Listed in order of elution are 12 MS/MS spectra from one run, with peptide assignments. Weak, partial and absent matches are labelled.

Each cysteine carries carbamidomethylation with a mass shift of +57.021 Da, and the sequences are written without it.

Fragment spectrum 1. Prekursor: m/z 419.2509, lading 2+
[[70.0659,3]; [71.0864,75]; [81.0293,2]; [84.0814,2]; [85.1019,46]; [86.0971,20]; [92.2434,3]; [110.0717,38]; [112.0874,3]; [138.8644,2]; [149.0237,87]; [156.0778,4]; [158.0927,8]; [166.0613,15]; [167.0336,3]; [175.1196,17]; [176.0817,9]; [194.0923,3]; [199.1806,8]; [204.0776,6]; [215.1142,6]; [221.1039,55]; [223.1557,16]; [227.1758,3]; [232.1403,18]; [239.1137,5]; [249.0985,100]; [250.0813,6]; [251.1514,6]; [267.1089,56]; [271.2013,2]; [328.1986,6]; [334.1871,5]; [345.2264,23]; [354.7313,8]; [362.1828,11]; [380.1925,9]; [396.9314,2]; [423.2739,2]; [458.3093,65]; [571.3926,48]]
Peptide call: EHILLGR
Certainty: good, 95%
Calculated mass: 836.4868 Da
Error: +0.5 ppm
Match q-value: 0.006
Fragment annotation: b2-H2O = 249.0985, y4 = 458.3093, b2 = 267.1089, y5 = 571.3926, Imm-H = 110.0717, y3 = 345.2264, Imm-L/I = 86.0971, y2 = 232.1403, y1 = 175.1196, internal HI-CO = 223.1557, b3-H2O = 362.1828, b3 = 380.1925, y6 2+ = 354.7313, internal IL-CO = 199.1806, y1-NH3 = 158.0927, y3-NH3 = 328.1986, y2-NH3 = 215.1142, internal HI = 251.1514, a2 = 239.1137, internal IL = 227.1758, Imm-R-NH3 = 112.0874

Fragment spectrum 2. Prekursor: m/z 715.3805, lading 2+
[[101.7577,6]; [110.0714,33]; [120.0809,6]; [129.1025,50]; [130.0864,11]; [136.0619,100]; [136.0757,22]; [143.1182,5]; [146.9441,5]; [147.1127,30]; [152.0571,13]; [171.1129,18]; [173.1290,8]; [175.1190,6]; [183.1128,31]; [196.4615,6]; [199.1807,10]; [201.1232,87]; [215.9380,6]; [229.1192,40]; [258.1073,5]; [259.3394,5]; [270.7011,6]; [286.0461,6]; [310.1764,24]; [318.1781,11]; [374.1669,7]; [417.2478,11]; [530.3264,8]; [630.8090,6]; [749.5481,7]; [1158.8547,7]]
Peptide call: EVVAGEDSLIVNGK
Certainty: good, 90%
Calculated mass: 1428.7460 Da
Error: +0.3 ppm
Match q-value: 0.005
Fragment annotation: a2 = 201.1232, y1-H2O = 129.1025, b2 = 229.1192, y1 = 147.1127, b3-H2O = 310.1764, y1-NH3 = 130.0864, y3 = 318.1781, y4 = 417.2478, y5 = 530.3264, internal AGE = 258.1073

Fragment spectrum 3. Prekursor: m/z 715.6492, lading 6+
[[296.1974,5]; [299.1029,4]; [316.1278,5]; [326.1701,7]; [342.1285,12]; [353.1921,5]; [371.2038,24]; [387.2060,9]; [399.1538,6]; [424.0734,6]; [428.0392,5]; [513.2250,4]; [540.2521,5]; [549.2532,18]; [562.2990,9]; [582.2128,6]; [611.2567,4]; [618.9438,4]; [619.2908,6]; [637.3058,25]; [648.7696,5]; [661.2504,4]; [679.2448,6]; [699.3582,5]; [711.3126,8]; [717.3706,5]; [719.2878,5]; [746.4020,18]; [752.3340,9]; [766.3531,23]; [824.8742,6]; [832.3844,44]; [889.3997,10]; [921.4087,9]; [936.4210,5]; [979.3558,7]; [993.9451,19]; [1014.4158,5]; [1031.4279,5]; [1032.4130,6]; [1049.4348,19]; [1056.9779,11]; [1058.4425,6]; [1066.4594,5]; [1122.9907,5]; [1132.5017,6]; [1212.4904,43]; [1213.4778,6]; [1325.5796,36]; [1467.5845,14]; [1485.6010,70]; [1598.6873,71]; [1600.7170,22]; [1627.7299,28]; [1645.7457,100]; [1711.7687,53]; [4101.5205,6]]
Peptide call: ELTVHHIDHDHTNNPEDGSNWELLCLYCHDHEHSK
Certainty: good, 90%
Calculated mass: 4287.8512 Da
Error: +0.1 ppm
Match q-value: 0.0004
Fragment annotation: b14-H2O = 1645.7457, y12 = 1598.6873, y11 = 1485.6010, y13 = 1711.7687, b14 2+ = 832.3844, y9 = 1212.4904, y10 = 1325.5796, y5 = 637.3058, y3 = 371.2038, b13-H2O 2+ = 766.3531, b17-H2O 2+ = 993.9451, y8 = 1049.4348, y11-H2O = 1467.5845, internal PED = 342.1285, y7 = 889.3997, b5-H2O = 562.2990, y6 = 752.3340, internal LLC = 387.2060, b3-H2O = 326.1701, y5-H2O = 619.2908, internal PEDG = 399.1538, y25 3+ = 1031.4279, b16-H2O 2+ = 936.4210, b6-H2O = 699.3582, b19-NH3 2+ = 1066.4594, b6 = 717.3706, internal WE = 316.1278, b20-H2O 2+ = 1122.9907, y3-H2O = 353.1921

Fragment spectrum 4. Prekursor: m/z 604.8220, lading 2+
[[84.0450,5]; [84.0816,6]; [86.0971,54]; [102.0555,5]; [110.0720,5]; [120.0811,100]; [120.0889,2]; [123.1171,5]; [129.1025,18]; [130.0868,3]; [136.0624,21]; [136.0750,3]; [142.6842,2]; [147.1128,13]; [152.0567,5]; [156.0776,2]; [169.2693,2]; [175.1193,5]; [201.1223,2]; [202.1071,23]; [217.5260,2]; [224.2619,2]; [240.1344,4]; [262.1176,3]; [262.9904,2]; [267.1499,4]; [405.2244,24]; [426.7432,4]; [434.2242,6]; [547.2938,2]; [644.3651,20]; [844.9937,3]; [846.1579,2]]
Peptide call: not identified

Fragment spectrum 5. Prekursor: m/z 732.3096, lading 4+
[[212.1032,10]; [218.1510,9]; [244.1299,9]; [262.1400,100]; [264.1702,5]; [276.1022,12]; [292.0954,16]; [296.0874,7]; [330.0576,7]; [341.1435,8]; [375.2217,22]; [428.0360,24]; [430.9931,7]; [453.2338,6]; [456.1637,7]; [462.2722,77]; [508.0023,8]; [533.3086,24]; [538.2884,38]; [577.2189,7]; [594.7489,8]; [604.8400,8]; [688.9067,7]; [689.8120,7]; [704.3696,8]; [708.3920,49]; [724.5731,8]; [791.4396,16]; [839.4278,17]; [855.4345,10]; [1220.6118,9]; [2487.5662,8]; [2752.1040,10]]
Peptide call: unassigned

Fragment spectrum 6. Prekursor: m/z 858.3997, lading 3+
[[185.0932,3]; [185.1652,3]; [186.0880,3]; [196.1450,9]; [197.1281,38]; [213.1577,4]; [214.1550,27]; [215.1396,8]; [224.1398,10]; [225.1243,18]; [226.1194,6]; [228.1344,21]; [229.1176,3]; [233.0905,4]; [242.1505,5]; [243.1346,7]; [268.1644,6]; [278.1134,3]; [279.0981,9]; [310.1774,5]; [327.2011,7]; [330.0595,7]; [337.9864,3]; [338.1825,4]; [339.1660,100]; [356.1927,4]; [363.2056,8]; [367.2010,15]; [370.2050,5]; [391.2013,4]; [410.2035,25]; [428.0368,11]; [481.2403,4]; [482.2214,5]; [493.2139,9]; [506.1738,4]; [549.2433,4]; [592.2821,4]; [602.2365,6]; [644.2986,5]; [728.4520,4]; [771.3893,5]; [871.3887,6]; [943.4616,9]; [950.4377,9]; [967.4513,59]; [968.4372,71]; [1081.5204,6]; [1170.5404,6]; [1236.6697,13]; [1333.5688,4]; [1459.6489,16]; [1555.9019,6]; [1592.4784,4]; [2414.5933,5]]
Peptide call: no confident match

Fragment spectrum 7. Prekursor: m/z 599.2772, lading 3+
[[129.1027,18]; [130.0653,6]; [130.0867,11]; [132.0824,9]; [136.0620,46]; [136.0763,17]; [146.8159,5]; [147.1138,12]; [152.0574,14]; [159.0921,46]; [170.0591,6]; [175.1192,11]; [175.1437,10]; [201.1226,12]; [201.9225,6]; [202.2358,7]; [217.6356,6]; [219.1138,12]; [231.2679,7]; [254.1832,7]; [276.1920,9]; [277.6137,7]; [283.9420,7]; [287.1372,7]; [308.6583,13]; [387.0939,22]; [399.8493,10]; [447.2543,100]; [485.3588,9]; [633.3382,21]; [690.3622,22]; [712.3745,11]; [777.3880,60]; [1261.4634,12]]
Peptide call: unknown

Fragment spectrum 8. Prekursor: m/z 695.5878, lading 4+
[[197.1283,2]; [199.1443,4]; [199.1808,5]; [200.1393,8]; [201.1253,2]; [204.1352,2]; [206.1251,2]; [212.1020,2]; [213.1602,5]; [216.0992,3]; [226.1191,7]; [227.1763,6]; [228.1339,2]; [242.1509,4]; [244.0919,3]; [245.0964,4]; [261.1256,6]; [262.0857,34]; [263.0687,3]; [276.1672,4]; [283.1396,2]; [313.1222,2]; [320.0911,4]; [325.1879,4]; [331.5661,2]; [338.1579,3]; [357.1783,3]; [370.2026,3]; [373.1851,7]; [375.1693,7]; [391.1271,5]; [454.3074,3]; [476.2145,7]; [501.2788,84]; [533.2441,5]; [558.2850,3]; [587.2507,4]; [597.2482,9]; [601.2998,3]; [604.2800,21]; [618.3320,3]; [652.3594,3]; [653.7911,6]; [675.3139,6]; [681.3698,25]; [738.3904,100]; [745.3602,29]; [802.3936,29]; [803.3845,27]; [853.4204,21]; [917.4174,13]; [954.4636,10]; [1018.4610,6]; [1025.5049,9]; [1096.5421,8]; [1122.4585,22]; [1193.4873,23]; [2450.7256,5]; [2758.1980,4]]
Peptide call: no reliable match

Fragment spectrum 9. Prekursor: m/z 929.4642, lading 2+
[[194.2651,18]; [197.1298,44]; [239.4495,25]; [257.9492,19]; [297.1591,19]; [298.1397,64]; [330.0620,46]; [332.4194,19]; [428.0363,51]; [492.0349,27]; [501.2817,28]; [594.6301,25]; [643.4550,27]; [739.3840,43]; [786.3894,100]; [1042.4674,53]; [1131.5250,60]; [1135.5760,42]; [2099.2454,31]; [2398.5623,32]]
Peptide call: unknown

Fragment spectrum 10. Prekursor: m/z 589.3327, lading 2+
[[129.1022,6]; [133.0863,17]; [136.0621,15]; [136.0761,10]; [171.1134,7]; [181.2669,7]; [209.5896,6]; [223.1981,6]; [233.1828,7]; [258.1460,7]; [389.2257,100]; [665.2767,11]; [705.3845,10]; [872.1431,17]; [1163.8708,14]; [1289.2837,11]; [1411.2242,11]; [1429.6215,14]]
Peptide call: KEGAIGVFTAGK
Certainty: tentative, 55%
Fragment annotation: b2 = 258.1460, y1-H2O = 129.1022

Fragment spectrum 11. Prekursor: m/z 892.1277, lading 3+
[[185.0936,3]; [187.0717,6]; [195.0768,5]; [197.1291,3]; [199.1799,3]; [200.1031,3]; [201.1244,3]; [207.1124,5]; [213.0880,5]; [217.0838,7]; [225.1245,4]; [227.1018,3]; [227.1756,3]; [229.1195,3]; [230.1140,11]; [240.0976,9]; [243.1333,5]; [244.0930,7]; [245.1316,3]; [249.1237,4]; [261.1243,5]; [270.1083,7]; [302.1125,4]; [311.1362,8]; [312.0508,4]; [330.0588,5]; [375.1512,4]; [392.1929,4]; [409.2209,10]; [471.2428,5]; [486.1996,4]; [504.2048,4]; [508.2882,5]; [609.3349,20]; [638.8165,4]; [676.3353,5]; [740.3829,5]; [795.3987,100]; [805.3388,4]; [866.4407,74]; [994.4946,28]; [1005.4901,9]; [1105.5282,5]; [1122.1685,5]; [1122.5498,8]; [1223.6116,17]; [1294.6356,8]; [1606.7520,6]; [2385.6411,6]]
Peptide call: unknown
Part of the spectrum fits: SGETFWDLLEQAATQQAGETVSFR, 3+, precursor 891.09. Ions: b4 = 375.1512, y3 = 409.2209, y4 = 508.2882, y5 = 609.3349, y7 = 795.3987, y8 = 866.4407, y9 = 994.4946, y10 = 1122.5498, y12 = 1294.6356

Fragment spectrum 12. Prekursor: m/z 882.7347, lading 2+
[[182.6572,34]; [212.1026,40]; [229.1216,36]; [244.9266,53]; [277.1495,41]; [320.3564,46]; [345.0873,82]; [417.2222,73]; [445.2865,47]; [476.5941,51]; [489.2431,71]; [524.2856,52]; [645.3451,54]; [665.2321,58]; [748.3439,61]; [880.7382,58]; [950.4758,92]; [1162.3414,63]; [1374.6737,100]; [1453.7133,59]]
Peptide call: none found

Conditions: The sample: organism: Bacillus sp. The protease used was trypsin.